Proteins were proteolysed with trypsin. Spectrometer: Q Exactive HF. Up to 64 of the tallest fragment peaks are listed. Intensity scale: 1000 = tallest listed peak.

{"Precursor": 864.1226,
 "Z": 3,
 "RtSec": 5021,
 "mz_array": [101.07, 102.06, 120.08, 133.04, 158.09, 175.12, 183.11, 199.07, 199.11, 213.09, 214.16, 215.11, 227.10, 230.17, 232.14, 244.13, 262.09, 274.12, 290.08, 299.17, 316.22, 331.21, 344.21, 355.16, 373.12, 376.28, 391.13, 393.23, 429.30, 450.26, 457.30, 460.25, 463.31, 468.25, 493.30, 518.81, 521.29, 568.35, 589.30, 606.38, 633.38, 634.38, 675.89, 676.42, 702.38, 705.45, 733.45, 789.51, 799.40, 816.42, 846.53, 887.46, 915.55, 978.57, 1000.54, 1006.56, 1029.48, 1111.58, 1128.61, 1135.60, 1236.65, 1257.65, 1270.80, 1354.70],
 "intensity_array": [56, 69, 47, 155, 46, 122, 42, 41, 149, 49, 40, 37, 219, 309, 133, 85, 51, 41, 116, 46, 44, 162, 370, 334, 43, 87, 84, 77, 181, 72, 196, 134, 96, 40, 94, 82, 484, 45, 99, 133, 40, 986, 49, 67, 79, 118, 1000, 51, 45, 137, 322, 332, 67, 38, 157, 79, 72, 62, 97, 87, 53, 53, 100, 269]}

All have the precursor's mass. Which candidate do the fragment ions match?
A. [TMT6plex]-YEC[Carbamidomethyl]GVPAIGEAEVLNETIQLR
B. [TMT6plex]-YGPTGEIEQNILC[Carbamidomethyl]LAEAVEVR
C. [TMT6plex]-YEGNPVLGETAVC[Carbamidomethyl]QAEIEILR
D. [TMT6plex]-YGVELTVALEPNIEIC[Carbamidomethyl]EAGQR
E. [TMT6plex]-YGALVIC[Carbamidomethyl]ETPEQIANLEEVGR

Candidate E. Tally of matched b and y ions: 2 for A, 4 for B, 2 for C, 3 for D and 21 for E.

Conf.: very strong
What each peak is:
- 101.07: imm. Q
- 102.06: imm. E
- 133.04: imm. C(cam)
- 158.09: y1-NH3
- 175.12: y1
- 199.11: int(TP)
- 215.11: y2-NH3
- 227.10: int(PE)
- 230.17: whole tag
- 232.14: y2
- 262.09: int(C[Carbamidomethyl]E-CO)
- 274.12: int(IC[Carbamidomethyl])
- 290.08: int(C[Carbamidomethyl]E)
- 299.17: int(IAN)
- 331.21: y3
- 355.16: int(PEQ)
- 373.12: int(C[Carbamidomethyl]ET-H2O)
- 391.13: int(C[Carbamidomethyl]ET)
- 393.23: b1
- 450.26: b2
- 460.25: y4
- 468.25: int(PEQI)
- 493.30: a3
- 521.29: b3
- 589.30: y5
- 606.38: a4
- 634.38: b4
- 702.38: y6
- 705.45: a5
- 733.45: b5
- 799.40: y7-NH3
- 816.42: y7
- 846.53: b6
- 887.46: y8
- 978.57: a7
- 1000.54: y9
- 1006.56: b7
- 1111.58: y10-NH3
- 1128.61: y10
- 1135.60: b8
- 1236.65: b9
- 1257.65: y11
- 1354.70: y12